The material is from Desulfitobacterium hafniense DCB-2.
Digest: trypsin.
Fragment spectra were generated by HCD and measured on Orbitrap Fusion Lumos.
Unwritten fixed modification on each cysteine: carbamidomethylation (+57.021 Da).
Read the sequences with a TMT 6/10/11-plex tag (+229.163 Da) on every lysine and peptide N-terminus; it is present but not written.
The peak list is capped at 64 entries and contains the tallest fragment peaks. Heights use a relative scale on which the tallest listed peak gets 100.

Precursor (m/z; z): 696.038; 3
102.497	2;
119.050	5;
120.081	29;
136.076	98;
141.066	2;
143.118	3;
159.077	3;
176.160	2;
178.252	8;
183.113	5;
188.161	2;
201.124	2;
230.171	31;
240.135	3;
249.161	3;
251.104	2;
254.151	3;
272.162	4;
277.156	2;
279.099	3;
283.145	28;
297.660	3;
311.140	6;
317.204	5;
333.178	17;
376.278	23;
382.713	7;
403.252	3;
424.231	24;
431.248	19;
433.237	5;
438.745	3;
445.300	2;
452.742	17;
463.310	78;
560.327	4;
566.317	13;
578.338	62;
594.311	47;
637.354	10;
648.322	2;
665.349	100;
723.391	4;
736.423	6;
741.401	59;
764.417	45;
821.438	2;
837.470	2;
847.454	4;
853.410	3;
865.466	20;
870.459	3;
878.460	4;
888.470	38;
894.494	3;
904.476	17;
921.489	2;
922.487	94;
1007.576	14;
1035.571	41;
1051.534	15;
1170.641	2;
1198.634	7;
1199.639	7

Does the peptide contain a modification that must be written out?
No modification to report.

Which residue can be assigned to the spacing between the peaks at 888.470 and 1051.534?
They sit 163.064 apart, and that matches tyrosine (Y) (residue mass 163.063).

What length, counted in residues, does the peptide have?
Peptide length = 14 residues.

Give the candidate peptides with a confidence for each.
SNYAVTGLYFYDSK (confident)

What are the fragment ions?
immonium F 120.081, immonium Y 136.076, int(TG-H2O) 141.066, int(TG) 159.077, int(VT-H2O) 183.113, int(VT) 201.124, intact tag 230.171, int(LY-CO) 249.161, int(YD-CO) 251.104, int(AVT-H2O) 254.151, int(AVT) 272.162, int(LY) 277.156, int(YD) 279.099, int(YF-CO) 283.145, int(YF) 311.140, b1 317.204, y1 376.278, a2 403.252, b2 431.248, y2-H2O 445.300, y2 463.310, y3-H2O 560.327, a3 566.317, y3 578.338, b3 594.311, a4 637.354, b4-NH3 648.322, b4 665.349, y4-H2O 723.391, a5 736.423, y4 741.401, b5 764.417, a6 837.470, b6-H2O 847.454, b6 865.466, y5-H2O 870.459, y5 888.470, a7 894.494, b7-H2O 904.476, b7 922.487, a8 1007.576, b8 1035.571, y6 1051.534, a9 1170.641, b9 1198.634, b9 iso1 1199.639

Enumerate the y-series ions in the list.
y1, y2, y3, y4, y5 and y6.

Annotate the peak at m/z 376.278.
The identity of the m/z 376.278 peak is y1: the last residue (K), charge 1+.

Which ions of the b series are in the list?
b1, b2, b3, b4, b5, b6, b7, b8 and b9.

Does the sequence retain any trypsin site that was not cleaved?
Zero missed sites.